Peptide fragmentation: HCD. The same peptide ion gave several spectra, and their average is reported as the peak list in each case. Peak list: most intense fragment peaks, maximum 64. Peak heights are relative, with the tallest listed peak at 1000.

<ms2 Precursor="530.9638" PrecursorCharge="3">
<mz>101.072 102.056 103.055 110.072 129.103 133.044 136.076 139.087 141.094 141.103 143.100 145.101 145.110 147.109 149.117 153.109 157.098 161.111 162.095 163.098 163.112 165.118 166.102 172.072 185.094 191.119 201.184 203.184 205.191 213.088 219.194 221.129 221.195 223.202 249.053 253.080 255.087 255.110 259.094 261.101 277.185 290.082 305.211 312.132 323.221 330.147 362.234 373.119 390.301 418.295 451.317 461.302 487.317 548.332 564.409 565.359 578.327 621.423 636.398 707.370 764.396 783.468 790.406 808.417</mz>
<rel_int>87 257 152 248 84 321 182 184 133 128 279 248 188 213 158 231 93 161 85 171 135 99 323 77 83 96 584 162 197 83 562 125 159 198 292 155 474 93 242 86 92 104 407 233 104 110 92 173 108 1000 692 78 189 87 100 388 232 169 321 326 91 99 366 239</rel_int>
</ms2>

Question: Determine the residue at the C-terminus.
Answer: It is lysine (K).

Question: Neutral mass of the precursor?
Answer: It is 1589.870 Da, since (m/z − 1.00728) × 3 gives that value.

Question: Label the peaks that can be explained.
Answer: 451.317 = y1 +K[+304.2054], 565.359 = y2 +N, 636.398 = y3 +A, 783.468 = y4 +F, 418.295 = b1 +[+304.2054]-L, 578.327 = b2 +C[+57.0215], 707.370 = b3 +E, 808.417 = b4 +T, 548.332 = y2-NH3, 790.406 = b4-H2O, 390.301 = a1, 102.056 = immonium E, 133.044 = immonium C(cam), 305.211 = intact tag

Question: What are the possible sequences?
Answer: [+304.2054]-LC[+57.0215]ETFANK[+304.2054] (confidence 99%)

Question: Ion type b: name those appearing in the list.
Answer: b1, b2, b3 and b4.

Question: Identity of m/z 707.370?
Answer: m/z 707.370 represents b3, namely the first 3 residues (LCE), charge 1+.